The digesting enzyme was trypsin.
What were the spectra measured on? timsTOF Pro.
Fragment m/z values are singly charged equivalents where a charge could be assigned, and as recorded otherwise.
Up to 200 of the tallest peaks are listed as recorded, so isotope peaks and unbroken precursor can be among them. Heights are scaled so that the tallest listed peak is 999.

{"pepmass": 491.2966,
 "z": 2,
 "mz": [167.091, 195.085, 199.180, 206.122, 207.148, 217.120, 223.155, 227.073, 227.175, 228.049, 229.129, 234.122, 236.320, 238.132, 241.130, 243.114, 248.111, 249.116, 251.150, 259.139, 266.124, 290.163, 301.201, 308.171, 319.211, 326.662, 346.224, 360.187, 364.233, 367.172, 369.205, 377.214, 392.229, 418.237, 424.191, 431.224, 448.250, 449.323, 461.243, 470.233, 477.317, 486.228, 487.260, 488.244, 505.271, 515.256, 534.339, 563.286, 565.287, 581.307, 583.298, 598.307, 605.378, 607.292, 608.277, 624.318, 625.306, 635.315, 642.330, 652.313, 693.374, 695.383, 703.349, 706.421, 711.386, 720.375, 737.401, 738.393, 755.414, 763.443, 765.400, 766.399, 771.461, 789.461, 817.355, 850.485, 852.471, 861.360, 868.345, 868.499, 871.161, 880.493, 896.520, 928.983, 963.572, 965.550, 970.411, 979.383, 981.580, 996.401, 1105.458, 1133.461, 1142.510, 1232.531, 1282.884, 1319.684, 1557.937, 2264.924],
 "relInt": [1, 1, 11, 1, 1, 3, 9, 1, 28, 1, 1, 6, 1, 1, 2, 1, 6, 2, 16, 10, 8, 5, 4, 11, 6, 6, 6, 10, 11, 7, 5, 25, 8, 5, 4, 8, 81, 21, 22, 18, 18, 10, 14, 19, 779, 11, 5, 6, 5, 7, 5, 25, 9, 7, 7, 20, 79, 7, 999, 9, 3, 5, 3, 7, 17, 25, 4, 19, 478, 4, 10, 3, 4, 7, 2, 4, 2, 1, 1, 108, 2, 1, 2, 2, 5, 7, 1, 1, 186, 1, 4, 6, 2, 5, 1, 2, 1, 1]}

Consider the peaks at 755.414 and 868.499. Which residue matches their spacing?
With a residue mass of 113.084, leucine or isoleucine (L/I) matches the gap of 113.085.

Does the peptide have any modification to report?
No modification to report.

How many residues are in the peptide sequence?
Number of residues: 8.

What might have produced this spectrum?
LLHLMEIL
Est. probability: 0.95

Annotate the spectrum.
199.180: a2; 223.155: internal LH-CO; 227.175: b2; 251.150: internal LH; 346.224: b3-H2O; 364.233: b3; 369.205: b6++; 449.323: a4; 477.317: b4; 487.260: y4-H2O; 505.271: y4; 737.401: b6; 755.414: y6; 850.485: b7; 868.499: y7; 981.580: prec

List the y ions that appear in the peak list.
y4, y6 and y7.

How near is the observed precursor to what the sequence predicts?
Calculation gives m/z 491.2937, hence an error of +5.9 ppm.